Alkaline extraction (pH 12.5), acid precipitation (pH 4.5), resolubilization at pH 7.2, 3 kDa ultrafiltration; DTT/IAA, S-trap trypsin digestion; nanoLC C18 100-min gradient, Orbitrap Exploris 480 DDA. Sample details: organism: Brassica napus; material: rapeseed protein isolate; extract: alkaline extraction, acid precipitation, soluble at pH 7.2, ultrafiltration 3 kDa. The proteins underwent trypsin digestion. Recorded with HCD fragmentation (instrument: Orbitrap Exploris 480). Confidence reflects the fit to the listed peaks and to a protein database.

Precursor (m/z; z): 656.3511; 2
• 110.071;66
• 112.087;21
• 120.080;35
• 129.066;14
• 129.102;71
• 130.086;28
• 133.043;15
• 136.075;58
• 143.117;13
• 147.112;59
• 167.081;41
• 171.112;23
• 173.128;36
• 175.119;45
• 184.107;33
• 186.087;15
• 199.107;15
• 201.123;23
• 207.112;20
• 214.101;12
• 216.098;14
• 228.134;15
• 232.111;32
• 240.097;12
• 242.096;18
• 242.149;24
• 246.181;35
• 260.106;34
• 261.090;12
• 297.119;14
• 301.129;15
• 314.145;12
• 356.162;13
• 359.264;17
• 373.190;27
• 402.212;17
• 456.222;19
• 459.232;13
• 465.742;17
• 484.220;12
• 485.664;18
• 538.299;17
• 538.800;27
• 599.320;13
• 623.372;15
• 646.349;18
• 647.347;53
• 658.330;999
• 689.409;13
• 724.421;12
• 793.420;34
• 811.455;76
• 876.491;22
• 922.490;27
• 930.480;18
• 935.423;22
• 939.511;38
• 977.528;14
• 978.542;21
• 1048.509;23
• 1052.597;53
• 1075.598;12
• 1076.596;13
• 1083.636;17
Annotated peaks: y1 147.112 | y2 246.181 | y3 359.264 | y5 623.372 | y6 724.421 | y7 811.455 | y8 939.511 | y9 1052.597 | b2 260.106 | b3 373.190 | y1-H2O 129.102 | y1-NH3 130.086 | y8-NH3 922.490 | b2-H2O 242.096 | b3-NH3 356.162 | b4-NH3 484.220 | b8-H2O 935.423 | b9-H2O 1048.509 | a2 232.111 | prec-H2O^2 647.347 | immonium Y 136.075
What it could be:
  QMLQSTTYIVK [very high]
Mods: none | Molecular formula: C58H98N14O18S | Intensity explained: 28% | Cleavages seen: 8 of 10 | Precursor neutral mass: 1310.688 Da